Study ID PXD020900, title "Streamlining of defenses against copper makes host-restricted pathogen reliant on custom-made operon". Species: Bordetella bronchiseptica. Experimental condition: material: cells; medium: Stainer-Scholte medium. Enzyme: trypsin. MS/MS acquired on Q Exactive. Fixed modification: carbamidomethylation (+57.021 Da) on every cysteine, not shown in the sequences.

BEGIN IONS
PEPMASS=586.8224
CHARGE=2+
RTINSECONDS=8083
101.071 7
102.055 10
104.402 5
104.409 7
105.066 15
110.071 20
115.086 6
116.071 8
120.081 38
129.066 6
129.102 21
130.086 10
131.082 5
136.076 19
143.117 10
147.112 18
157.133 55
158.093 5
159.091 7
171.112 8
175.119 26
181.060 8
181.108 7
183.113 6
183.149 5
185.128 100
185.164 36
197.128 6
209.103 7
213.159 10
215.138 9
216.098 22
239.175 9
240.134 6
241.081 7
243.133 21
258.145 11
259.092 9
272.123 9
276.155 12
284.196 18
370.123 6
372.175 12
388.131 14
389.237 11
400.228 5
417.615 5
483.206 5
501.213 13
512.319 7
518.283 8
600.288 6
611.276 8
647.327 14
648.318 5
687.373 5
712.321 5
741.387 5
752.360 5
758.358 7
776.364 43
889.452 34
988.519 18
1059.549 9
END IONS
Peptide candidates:
- LAVIEEELEK (prob. 99%)
Modifications: none
Molecular formula: C52H89N11O19
Theoretical neutral mass: 1171.6336 Da
Error: -2.9 ppm
Cleavages seen: 9 of 9
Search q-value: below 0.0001
Neutral mass: 1171.630 Da
Peak assignments:
imm E: 102.055
y1-H2O+: 129.102
y1-NH3+: 130.086
int AV-CO: 143.117
y1+: 147.112
a2+: 157.133
int AV: 171.112
b2+: 185.128
int VI-CO: 185.164
int VI: 213.159
int IE-CO: 215.138
int EE-H2O: 241.081
int IE: 243.133
y2-H2O+: 258.145
int EE: 259.092
y2+: 276.155
b3+: 284.196
int EEE-H2O: 370.123
int IEE: 372.175
int EEE: 388.131
y3+: 389.237
y4+: 518.283
y5+: 647.327
y6-H2O+: 758.358
y6+: 776.364
y7+: 889.452
y8+: 988.519
y9+: 1059.549